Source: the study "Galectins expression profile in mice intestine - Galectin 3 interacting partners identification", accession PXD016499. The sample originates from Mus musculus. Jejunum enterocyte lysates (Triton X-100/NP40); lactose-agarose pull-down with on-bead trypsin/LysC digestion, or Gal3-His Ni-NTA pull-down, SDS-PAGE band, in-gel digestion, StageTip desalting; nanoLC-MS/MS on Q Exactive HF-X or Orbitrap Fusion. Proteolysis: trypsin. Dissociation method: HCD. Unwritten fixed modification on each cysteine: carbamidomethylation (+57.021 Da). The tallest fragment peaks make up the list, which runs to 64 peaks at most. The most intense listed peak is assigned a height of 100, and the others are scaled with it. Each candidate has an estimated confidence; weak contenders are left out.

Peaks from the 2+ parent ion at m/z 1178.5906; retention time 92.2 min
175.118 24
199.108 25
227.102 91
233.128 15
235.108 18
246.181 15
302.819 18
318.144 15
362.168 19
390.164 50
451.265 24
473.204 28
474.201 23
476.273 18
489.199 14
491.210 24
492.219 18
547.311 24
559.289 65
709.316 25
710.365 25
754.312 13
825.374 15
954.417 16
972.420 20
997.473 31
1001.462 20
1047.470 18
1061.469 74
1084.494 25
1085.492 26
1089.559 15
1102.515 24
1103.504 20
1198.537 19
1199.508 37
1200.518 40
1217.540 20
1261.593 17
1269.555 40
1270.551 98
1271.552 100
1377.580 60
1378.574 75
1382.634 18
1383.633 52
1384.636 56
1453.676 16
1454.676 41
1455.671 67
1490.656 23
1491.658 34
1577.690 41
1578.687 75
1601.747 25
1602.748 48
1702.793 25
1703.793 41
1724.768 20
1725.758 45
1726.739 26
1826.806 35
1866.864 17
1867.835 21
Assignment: GLWGLVNNAGISIPSGPNEWM(ox)K (0.60)
Measured neutral mass: 2355.167 Da
Peaks accounted for:
997.473  y(9)-CH4SO
1061.469  y(9)
1261.593  y(11)
Apparently also in the isolation window: DFPEYTFAIADEEDYATEVK, charge 2, m/z 1177.02; its peaks: y(2) 246.181, y(4) 476.273, b(4) 489.199, y(5) 547.311, b(9) 1084.494, y(11) 1269.555, y(12) 1382.634, y(13) 1453.676